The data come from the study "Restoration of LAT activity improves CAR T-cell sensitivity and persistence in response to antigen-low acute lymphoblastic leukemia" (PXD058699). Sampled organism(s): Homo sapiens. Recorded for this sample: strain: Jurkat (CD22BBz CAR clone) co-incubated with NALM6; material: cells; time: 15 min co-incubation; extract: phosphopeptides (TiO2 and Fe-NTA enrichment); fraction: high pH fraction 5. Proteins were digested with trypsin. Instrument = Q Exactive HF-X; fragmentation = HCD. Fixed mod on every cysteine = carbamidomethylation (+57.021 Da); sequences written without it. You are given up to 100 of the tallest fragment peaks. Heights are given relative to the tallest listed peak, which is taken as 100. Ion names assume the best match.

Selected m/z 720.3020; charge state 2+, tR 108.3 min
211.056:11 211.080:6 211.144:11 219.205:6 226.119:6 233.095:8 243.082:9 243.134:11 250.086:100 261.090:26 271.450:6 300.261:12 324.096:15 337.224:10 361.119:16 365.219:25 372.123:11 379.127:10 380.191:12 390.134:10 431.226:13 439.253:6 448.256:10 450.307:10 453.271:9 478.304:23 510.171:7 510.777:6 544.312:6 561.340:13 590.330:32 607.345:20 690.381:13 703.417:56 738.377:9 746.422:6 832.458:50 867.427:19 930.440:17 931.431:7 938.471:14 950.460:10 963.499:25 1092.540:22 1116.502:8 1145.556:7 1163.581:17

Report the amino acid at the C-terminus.
Cysteine, C.

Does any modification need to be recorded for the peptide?
Yes, this peptide has phosphorylation on T3.

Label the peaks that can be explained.
250.086 -> y2, 379.127 -> y3, 510.171 -> y4, 1116.502 -> y10, 324.096 -> b3, 930.440 -> b9, 361.119 -> y3-18, 226.119 -> b3-98, 380.191 -> b5-98, 590.330 -> b7-98, 703.417 -> b8-98, 832.458 -> b9-98, 963.499 -> b10-98, 1092.540 -> b11-98, 1163.581 -> b12-98, 211.144 -> internal PL, 233.095 -> internal EM-28, 243.082 -> internal EM-18, 243.134 -> internal LE, 261.090 -> internal EM, 365.219 -> internal PGPL, 372.123 -> internal EME-18, 390.134 -> internal EME, 453.271 -> internal PLLE, 478.304 -> internal PGPLL, 607.345 -> internal PGPLLE

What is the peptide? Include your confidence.
AAT[Phospho]PGPLLEMEAC
Chance of being right: 0.99
Other candidates: n/a

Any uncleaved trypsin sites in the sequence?
Count: 0.